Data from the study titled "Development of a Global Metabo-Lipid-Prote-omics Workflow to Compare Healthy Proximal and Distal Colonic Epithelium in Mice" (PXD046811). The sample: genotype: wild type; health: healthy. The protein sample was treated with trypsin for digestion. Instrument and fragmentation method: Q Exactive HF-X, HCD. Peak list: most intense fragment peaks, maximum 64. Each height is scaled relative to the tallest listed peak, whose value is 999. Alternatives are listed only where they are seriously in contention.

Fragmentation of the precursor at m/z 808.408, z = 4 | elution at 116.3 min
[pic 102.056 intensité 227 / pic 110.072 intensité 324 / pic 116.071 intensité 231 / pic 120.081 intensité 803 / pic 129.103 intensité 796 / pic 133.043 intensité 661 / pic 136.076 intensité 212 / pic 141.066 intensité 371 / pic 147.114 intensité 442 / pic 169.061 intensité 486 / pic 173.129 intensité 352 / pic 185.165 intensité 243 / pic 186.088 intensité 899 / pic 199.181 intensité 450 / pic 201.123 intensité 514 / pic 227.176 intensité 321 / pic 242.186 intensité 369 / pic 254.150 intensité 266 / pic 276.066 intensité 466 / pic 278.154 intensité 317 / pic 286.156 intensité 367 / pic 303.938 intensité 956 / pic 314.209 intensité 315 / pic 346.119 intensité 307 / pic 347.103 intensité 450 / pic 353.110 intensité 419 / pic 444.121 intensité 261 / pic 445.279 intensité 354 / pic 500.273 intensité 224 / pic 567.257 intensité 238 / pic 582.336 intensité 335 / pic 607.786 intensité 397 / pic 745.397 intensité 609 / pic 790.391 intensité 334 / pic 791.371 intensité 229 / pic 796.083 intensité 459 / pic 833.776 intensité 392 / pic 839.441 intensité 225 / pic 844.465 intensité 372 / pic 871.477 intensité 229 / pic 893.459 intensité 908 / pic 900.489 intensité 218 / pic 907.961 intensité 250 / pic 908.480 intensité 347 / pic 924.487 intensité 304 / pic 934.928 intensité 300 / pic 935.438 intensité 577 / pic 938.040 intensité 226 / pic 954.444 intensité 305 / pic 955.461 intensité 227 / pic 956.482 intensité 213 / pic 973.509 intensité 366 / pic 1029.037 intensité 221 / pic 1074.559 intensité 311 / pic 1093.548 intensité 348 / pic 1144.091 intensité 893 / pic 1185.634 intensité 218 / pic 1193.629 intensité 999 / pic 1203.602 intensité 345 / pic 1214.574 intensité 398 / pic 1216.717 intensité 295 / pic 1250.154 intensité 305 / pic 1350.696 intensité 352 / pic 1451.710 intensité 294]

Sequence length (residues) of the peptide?
It contains 28 residues.

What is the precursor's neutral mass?
First m/z − 1.00728, then × 4: 3229.603 Da.

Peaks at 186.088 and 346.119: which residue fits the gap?
Peak-to-peak difference 160.031; matches cysteine (C) with carbamidomethylation, residue mass 160.031.

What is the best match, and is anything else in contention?
ANC[+57.0215]DASLIVTEELHLITFETEVYHQGLK (0.99)

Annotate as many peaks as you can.
147.114 y1, 445.279 y4, 582.336 y5, 745.397 y6, 844.465 y7, 973.509 y8, 1074.559 y9, 1203.602 y10, 1451.710 y12, 839.441 y14^2, 907.961 y15^2, 1029.037 y17^2, 1093.548 y18^2, 1144.091 y19^2, 1193.629 y20^2, 796.083 y20^3, 1250.154 y21^2, 833.776 y21^3, 871.477 y22^3, 900.489 y23^3, 186.088 b2, 346.119 b3, 129.103 y1-18, 242.186 y2-18, 956.482 y8-17, 169.061 b2-17, 444.121 b4-17, 173.129 internal-SL-28, 199.181 internal-LI-28, 201.123 internal-SL, 227.176 internal-LI, 276.066 internal-C[+57.0215]D, 314.209 internal-SLI, 347.103 internal-C[+57.0215]DA, 102.056 immonium E, 110.072 immonium H, 120.081 immonium F, 133.043 immonium C(cam), 136.076 immonium Y

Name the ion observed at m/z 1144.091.
Ion: y19^2. m/z: 1144.091. Corresponds to the last 19 residues (TEELHLITFETEVYHQGLK), charge 2+.

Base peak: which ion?
m/z 1193.629, ion y20^2, the last 20 residues (VTEELHLITFETEVYHQGLK), charge 2+.